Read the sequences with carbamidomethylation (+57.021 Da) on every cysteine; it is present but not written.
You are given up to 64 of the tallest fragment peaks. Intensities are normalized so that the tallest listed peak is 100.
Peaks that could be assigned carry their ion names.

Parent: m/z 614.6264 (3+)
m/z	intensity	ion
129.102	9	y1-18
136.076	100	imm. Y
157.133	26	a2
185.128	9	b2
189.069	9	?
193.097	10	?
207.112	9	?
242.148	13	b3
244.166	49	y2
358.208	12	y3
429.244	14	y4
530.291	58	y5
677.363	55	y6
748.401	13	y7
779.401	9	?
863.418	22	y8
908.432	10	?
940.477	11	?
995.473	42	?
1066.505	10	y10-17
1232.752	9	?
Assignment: ALGAQSGSSGYDAFTANPK (confidence 99%)
PTMs: none
Molecular formula: C79H120N22O29
Monoisotopic mass: 1840.8592 Da
Precursor mass error: -1.0 ppm
Intensity explained: 78%
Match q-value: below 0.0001
Observed mass: 1840.857 Da

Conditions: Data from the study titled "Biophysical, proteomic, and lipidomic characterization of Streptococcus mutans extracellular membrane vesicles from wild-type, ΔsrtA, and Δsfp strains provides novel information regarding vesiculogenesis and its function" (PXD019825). This one is from Streptococcus mutans serotype C. The sample: material: cytoplasmic membrane; medium: Terleckyj defined medium; genotype: srtA deletion. Cleavage enzyme: trypsin. The instrument used was Q Exactive HF.